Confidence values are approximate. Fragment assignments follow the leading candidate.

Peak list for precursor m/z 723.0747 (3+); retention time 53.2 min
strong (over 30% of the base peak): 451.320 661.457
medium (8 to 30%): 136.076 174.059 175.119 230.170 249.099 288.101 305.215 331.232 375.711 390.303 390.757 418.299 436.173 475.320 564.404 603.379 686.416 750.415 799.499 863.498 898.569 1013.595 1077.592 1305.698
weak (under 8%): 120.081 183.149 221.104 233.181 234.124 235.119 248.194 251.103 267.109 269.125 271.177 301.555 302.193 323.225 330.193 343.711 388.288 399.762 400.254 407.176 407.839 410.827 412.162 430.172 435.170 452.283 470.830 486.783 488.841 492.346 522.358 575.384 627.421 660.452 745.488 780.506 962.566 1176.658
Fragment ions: 451.320 (y1), 564.404 (y2), 661.457 (y3), 331.232 (y3^2), 399.762 (y4^2), 418.299 (b1), 475.320 (b2), 603.379 (b3), 750.415 (b4), 863.498 (b5), 962.566 (b6), 1077.592 (b7), 780.506 (y4-H2O), 686.416 (b4-CH4SO), 799.499 (b5-CH4SO), 898.569 (b6-CH4SO), 1013.595 (b7-CH4SO), 1176.658 (b8-CH4SO), 1305.698 (b9-CH4SO), 390.303 (a1), 575.384 (a3), 235.119 (int. HP), 249.099 (int. EH-H2O), 267.109 (int. EH), 412.162 (int. YEH-H2O), 430.172 (int. YEH), 136.076 (immonium Y), 305.215 (cleaved tag)
Possible peptides:
1) [TMTpro]-LGQM[Oxidation]IVDYEHPLK[TMTpro] 0.99
PTMs: a TMTpro tag on the N-terminus, oxidation on M4 and a TMTpro tag on K13; Formula: C86[13C]14H161N19[15N]4O27S; Theoretical neutral mass: 2166.2004 Da; Explained intensity: 67%; Cleavages seen: 11 of 12; Source protein: Nck-associated protein 1 (Nckap1, P55161); Residues: 178-190; Precursor neutral mass: 2166.202 Da

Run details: Organism(s): Rattus norvegicus. Conditions of this sample: material: whole brain. enzyme=trypsin. Precursors were fragmented using HCD; instrument: Orbitrap Fusion.